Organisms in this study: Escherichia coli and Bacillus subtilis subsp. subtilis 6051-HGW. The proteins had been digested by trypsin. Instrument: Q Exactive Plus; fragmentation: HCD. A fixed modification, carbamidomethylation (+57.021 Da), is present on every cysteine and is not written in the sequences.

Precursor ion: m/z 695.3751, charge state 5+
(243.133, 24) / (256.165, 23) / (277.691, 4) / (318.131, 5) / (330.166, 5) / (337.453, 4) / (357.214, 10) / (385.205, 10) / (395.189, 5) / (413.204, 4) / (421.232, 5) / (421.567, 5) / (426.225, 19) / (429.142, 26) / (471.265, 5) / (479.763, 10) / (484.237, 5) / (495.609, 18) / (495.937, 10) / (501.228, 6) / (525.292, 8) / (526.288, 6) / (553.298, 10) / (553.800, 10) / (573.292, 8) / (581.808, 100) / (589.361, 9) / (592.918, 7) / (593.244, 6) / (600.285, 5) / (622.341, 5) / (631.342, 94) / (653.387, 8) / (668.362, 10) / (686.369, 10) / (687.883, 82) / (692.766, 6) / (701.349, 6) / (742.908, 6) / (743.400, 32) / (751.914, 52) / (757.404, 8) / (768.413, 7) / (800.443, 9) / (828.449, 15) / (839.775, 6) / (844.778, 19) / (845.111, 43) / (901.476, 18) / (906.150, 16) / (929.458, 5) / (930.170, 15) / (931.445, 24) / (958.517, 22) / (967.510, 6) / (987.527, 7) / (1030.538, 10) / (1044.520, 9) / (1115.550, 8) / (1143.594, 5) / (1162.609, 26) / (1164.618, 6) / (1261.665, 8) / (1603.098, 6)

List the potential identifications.
  AALESTLAAITESLKEGDAVQLVGFGTFKVNHR (prob. 0.99)

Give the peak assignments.
y3 (426.225) | y4 (525.292) | y5 (653.387) | y6 (800.443) | y8 (958.517) | y8^2 (479.763) | y9^2 (553.298) | y10 (1162.609) | y10^2 (581.808) | y11 (1261.665) | y11^2 (631.342) | y11^3 (421.232) | y12^2 (687.883) | y13^2 (751.914) | y18^2 (987.527) | y23^3 (844.778) | y25^3 (906.150) | y27^3 (967.510) | b3 (256.165) | b4 (385.205) | b6 (573.292) | b7 (686.369) | b8 (757.404) | b9 (828.449) | y11-18^2 (622.341) | y13-18^2 (742.908) | y13-17^2 (743.400) | b7-18 (668.362) | a4 (357.214) | int(LE) (243.133) | int(EST) (318.131) | int(LES) (330.166) | y11^3 isotope (421.567) | y9^2 isotope (553.800) | y23^3 isotope (845.111)

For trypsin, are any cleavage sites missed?
2 skipped, after K15 and K29.

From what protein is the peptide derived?
DNA-binding protein HU-alpha (hupA, P0ACF2, Escherichia coli), residues 23 to 55.

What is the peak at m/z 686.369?
mz=686.369; ion=b7; description=the first 7 residues (AALESTL), charge 1+